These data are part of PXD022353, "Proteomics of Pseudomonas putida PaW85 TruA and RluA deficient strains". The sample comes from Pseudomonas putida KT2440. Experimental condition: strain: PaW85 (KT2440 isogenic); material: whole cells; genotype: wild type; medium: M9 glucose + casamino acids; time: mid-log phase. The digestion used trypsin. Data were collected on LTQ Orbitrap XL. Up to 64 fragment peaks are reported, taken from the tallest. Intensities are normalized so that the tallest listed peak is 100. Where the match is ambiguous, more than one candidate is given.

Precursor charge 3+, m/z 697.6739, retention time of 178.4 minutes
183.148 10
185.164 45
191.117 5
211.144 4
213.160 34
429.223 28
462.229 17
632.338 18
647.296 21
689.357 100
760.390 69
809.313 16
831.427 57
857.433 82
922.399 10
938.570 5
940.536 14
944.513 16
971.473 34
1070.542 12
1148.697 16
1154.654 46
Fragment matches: 183.148 (PL-CO internal), 191.117 (a2), 211.144 (PL internal), 429.223 (y8++), 647.296 (y6), 760.390 (y7), 809.313 (b8), 857.433 (y8), 922.399 (b9), 971.473 (y9), 1070.542 (y10)
Hits:
1. FASEMGADLVVNPLNEDAAK, 90%
Formula: C90H143N23O32S
Matched intensity: 44%
Backbone bonds with an ion: 7 of 19
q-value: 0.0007
Taxon: Pseudomonas putida
Stretches of unproven order: F1-D8, N15-K20
Further peaks fit a co-eluting peptide: VLAGELGGKLPIIAAGGITEGR/3 at m/z 698.08, with 213.160 (b2), 462.229 (y4), 632.338 (y6), 689.357 (y7), 831.427 (y9), 938.570 (b10), 944.513 (y10), 1148.697 (b12), 1154.654 (y12)